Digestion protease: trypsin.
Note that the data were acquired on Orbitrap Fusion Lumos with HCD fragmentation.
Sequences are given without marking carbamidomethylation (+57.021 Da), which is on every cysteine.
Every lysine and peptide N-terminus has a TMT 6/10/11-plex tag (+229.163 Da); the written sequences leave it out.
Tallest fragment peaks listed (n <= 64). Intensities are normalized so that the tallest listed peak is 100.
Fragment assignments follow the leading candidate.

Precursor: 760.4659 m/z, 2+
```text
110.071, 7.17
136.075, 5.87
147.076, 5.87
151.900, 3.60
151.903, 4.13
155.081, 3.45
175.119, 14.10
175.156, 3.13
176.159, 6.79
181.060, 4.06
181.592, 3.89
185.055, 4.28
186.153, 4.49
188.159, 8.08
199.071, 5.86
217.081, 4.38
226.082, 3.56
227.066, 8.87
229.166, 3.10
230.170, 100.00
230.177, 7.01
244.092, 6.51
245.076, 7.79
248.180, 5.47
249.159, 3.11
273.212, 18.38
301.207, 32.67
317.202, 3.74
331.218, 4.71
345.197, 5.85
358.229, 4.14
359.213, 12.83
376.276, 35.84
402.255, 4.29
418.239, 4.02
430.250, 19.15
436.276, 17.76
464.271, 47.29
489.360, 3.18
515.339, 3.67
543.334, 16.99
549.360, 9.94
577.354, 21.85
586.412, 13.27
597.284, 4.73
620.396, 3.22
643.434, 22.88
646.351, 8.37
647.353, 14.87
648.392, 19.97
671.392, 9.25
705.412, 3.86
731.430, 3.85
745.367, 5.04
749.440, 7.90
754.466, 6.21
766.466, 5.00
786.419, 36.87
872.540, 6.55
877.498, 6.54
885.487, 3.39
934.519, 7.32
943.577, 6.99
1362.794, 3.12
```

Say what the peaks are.
136.075: imm. Y, 155.081: GP internal, 230.170: tag ion, 273.212: a1, 301.207: b1, 376.276: y1, 436.276: a2, 464.271: b2, 489.360: y2, 549.360: a3, 577.354: b3, 586.412: y3, 620.396: a4, 643.434: y4, 648.392: b4, 731.430: b5-H2O, 749.440: b5, 754.466: y5-NH3, 872.540: y6, 877.498: b6, 934.519: b7, 943.577: y7

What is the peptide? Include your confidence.
AYIATQGPLK (secure, 99%)

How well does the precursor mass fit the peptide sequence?
Theoretical m/z 760.4661; mass error -0.2 ppm.

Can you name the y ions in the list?
y1, y2, y3, y4, y6 and y7.